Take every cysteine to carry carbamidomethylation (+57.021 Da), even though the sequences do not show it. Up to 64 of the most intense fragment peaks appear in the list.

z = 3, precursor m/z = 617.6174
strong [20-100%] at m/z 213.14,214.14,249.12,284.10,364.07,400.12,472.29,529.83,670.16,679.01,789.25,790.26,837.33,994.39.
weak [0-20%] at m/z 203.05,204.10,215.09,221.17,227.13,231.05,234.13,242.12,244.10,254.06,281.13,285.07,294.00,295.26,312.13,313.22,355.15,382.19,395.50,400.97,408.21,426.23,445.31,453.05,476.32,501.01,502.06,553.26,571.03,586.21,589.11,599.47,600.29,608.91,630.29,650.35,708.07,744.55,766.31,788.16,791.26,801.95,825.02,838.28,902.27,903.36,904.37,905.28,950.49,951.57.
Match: M[+15.9949]TDMPGNGENDRLGLSK
Reliability: confident, 99%
Chemical formula: C73H123N23O29S2 | Explained intensity: 19% | Bond coverage: 5 of 16 | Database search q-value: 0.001 | From protein: Uncharacterized protein YddJ (yddJ, P96647) | Protein's organism: Bacillus subtilis | Observed mass: 1849.830 Da | Order not fixed by the main ion series: M1-T2, G6-L15, S16-K17
Identified fragments: 221.17 [a2], 231.05 [b2-H2O], 234.13 [y2], 249.12 [b2], 364.07 [b3], 630.29 [y12++], 679.01 [y13++], 801.95 [y15++]

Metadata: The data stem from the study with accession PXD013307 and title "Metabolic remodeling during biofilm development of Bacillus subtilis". Species: Bacillus subtilis subsp. subtilis NCIB 3610 = ATCC 6051 = DSM 10. Sample details: strain: NCIB 3610; material: pellicle biofilm cells; time: 28 h. Cleavage enzyme: trypsin. Fragmentation was done with HCD. Fragment masses are of low resolution, good to about 0.5 m/z.